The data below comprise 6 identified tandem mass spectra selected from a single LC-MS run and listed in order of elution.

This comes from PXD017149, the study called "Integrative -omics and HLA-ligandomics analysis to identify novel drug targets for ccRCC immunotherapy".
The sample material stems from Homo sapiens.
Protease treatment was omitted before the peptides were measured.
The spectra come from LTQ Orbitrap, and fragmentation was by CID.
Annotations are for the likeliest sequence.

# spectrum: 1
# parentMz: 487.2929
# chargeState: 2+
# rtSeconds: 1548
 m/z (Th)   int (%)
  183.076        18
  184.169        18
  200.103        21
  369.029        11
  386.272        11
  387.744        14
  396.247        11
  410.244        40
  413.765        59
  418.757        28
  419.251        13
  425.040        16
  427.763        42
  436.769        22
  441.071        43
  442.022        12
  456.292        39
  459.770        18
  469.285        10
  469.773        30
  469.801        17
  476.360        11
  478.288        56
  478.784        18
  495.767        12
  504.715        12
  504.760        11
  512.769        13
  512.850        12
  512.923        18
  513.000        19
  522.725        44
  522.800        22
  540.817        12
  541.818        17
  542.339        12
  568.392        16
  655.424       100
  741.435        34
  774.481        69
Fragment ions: 774.481 y7+; 387.744 y7++; 200.103 b2+ +AQ; 741.435 b7+; 427.763 b8++ +L; 183.076 b2-NH3+; 418.757 b8-H2O++; 419.251 b8-NH3++; 478.288 prec-H2O++; 478.784 prec-NH3++
Ranking:
1. AQSKRGILT	0.90
Modified residues: none; Residues the ladder does not order: A1-Q2, S3-I7

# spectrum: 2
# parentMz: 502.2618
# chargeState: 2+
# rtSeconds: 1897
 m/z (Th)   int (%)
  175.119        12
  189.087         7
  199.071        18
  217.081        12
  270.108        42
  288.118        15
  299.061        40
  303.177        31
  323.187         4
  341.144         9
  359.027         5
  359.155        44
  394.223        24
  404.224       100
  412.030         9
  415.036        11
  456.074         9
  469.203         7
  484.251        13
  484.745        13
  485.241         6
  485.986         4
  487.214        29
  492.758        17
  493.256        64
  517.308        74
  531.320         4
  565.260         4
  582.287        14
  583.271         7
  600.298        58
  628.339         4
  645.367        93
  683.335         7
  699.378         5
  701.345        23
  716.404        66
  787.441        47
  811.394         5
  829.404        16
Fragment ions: 175.119 y1+ +R; 303.177 y2+ +Q; 404.224 y3+ +T; 517.308 y4+ +I; 645.367 y5+ +Q; 323.187 y5++; 716.404 y6+ +A; 787.441 y7+ +A; 394.223 y7++; 217.081 b2+ +DT; 288.118 b3+ +A; 359.155 b4+ +A; 487.214 b5+ +Q; 600.298 b6+ +I; 701.345 b7+ +T; 829.404 b8+ +Q; 628.339 y5-NH3+; 699.378 y6-NH3+; 199.071 b2-H2O+; 270.108 b3-H2O+; 341.144 b4-H2O+; 469.203 b5-H2O+; 582.287 b6-H2O+; 583.271 b6-NH3+; 683.335 b7-H2O+; 811.394 b8-H2O+; 189.087 a2+; 493.256 prec-H2O++
Ranking:
1. DTAAQITQR	0.99
Modified residues: none; Residues the ladder does not order: D1-T2

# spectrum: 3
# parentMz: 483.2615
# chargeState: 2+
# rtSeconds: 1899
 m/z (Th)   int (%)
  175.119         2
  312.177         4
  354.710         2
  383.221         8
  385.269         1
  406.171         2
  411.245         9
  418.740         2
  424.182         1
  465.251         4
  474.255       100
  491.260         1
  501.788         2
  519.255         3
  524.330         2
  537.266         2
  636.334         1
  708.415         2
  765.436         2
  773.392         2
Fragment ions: 175.119 y1+ +R; 312.177 y2+ +H; 411.245 y3+ +V; 524.330 y4+ +I; 708.415 y6+ +PS; 354.710 y6++; 765.436 y7+ +G; 383.221 y7++; 418.740 y8++ +A; 424.182 b5-H2O+; 537.266 b6-H2O+; 636.334 b7-H2O+; 773.392 b8-H2O+; 474.255 prec-H2O++
Ranking:
1. EAGPSIVHR	0.99
Modified residues: none; Residues the ladder does not order: P4-S5

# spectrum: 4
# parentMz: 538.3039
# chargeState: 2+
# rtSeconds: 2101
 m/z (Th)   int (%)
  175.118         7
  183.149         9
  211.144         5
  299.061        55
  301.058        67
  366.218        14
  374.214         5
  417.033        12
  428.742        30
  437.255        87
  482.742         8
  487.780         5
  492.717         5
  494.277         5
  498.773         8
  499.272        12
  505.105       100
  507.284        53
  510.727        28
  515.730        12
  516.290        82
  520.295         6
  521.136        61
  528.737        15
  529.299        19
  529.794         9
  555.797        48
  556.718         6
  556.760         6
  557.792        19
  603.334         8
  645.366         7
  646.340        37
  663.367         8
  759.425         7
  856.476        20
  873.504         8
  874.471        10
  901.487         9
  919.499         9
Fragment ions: 175.118 y1+ +R; 663.367 y5+; 873.504 y7+ +PI; 437.255 y7++; 487.780 y8++ +T; 901.487 b8+; 499.272 y4-NH3+; 646.340 y5-NH3+; 759.425 y6-NH3+; 856.476 y7-NH3+; 428.742 y7-NH3++; 529.299 prec-H2O++; 529.794 prec-NH3++
Ranking:
1. TTPIFANRR	0.95
Modified residues: none; Residues the ladder does not order: P3-I4, F5-R8

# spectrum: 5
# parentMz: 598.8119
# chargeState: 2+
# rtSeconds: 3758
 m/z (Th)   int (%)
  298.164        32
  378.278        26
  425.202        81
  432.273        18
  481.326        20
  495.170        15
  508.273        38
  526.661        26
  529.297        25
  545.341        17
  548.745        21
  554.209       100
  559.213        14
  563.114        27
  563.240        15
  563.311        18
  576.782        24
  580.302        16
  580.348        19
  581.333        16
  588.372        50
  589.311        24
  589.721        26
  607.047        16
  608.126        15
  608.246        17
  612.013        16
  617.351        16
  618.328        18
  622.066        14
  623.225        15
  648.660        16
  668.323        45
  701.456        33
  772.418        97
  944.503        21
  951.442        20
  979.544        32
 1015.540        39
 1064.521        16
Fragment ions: 425.202 y4+; 668.323 y7+ +SGV; 529.297 b5+; 772.418 b8+ +SGV; 944.503 b10+ +TA; 1015.540 b11+ +A
Ranking:
1. IQSSISGVTAAY	0.90
Modified residues: none; Residues the ladder does not order: I1-I5, S6-V8, T9-A10

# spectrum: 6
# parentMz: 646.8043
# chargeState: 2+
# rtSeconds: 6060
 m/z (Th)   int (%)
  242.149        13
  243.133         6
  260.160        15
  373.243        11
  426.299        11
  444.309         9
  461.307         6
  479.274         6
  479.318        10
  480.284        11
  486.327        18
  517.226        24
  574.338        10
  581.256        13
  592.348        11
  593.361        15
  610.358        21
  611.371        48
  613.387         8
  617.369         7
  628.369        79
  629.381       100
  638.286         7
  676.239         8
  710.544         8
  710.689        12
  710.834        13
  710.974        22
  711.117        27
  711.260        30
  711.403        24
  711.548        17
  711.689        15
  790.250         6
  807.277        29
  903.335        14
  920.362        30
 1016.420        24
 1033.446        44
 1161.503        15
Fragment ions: 260.160 y2+ +QI; 373.243 y3+ +I; 486.327 y4+ +L; 617.369 y5+ +M; 676.239 b5+; 807.277 b6+ +M; 920.362 b7+ +L; 1033.446 b8+ +I; 1161.503 b9+ +Q; 242.149 y2-H2O+; 243.133 y2-NH3+; 790.250 b6-NH3+; 903.335 b7-NH3+; 1016.420 b8-NH3+; 638.286 prec-NH3++
Ranking:
1. WEMDNMLIQI	0.99
Modified residues: none; Residues the ladder does not order: W1-N5